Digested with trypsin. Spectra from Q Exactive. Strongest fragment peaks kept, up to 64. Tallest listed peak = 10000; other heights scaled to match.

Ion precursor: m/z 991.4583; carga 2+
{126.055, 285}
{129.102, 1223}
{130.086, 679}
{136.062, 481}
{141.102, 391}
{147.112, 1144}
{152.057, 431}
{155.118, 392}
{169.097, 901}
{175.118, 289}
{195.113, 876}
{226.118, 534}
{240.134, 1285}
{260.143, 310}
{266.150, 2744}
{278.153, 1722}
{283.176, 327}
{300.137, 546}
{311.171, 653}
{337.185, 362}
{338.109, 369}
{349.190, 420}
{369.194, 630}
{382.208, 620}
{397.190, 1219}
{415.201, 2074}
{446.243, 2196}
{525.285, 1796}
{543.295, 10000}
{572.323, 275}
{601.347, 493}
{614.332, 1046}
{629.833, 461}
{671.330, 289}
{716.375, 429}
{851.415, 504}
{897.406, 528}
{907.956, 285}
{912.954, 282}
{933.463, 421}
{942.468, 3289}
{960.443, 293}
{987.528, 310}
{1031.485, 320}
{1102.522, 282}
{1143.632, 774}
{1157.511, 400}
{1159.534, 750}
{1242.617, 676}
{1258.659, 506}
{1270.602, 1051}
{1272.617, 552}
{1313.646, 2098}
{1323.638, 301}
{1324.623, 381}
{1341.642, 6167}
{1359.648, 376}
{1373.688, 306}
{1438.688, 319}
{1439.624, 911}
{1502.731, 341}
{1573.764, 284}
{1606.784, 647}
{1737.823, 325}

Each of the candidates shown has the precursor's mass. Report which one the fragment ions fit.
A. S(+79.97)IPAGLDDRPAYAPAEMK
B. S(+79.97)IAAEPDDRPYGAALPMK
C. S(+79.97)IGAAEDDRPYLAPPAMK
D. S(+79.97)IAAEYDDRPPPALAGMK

Answer: C (S(+79.97)IGAAEDDRPYLAPPAMK).

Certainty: secure
Fragment ions:
m/z 147.112: y1 +K
m/z 278.153: y2 +M
m/z 349.190: y3 +A
m/z 446.243: y4 +P
m/z 543.295: y5 +P
m/z 614.332: y6 +A
m/z 987.528: y9 +PYL
m/z 1143.632: y10 +R
m/z 572.323: y10^2+
m/z 1258.659: y11 +D
m/z 629.833: y11^2+
m/z 1373.688: y12 +D
m/z 1502.731: y13 +E
m/z 1573.764: y14 +A
m/z 851.415: y16^2+ +GA
m/z 907.956: y17^2+ +I
m/z 338.109: b3 +S(+79.97)IG
m/z 1439.624: b13
m/z 129.102: y1-H2O
m/z 130.086: y1-NH3
m/z 260.143: y2-H2O
m/z 240.134: b3-H3PO4
m/z 311.171: b4-H3PO4
m/z 382.208: b5-H3PO4
m/z 897.406: b9-H3PO4
m/z 1157.511: b11-H3PO4
m/z 1270.602: b12-H3PO4
m/z 1341.642: b13-H3PO4
m/z 671.330: b13-H3PO4^2+
m/z 1438.688: b14-H3PO4
m/z 1606.784: b16-H3PO4
m/z 1737.823: b17-H3PO4
m/z 942.468: prec-H3PO4^2+
m/z 141.102: int. AP-CO
m/z 169.097: int. AP
m/z 195.113: int. PP
m/z 266.150: int. APP
m/z 300.137: int. PAM
m/z 337.185: int. APPA
m/z 397.190: int. PPAM